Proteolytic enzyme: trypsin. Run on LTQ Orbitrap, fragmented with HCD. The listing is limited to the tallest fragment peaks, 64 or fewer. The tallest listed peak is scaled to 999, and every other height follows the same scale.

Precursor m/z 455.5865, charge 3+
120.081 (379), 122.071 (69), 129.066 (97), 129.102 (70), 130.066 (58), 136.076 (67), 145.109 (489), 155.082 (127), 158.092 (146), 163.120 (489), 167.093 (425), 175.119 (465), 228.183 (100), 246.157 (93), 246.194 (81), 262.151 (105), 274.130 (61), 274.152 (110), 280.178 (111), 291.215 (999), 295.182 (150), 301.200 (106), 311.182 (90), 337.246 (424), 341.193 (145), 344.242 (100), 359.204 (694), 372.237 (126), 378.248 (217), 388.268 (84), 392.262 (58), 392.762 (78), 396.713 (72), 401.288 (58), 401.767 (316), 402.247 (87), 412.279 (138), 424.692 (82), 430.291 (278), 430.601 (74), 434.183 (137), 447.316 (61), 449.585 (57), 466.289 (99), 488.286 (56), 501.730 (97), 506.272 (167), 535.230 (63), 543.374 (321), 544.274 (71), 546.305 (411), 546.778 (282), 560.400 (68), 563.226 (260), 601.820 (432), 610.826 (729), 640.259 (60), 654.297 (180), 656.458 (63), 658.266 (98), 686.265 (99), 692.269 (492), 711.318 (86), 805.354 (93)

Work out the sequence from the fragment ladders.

Precursor m/z 455.5865 at 3+ works out to 1363.738 Da neutral mass.

The y-ion series, read from the C-terminus, with a start of 19.018 (water plus a proton):
y1 291.215: +272.197 = K(+144.10)
y2 447.316: +156.101 = R
y3 560.400: +113.084 = L/I
Step from the last y ion to MH+: 804.34 = a gap, not read here

b ladder from the N-terminus, baseline proton = 1.007:
b1 274.152: +273.145 = E with the terminal +144.10
b2 434.183: +160.031 = C(+57.02)
b3 563.226: +129.043 = E
b4 692.269: +129.043 = E
b5 805.354: +113.085 = L/I
Delta mass, final b ion to full peptide (MH+ minus water): 541.38 = a gap, not read here

(+144.10)-EC(+57.02)EEIIRK(+144.10) matches; calculated mass 1363.737 Da. Telling L from I takes more than these masses.

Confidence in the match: very high
Peak annotations: y1 at 291.215, y2 at 447.316, y3 at 560.400, y4^2+ at 337.246, y5^2+ at 401.767, y6^2+ at 466.289, y7^2+ at 546.305, b1 at 274.152, b2 at 434.183, b3 at 563.226, b4 at 692.269, b5 at 805.354, y2-NH3 at 430.291, y3-NH3 at 543.374, y4-NH3 at 656.458, y5-H2O^2+ at 392.762, a1 at 246.157, a3 at 535.230, precursor-H2O^3+ at 449.585, tag ion at 145.109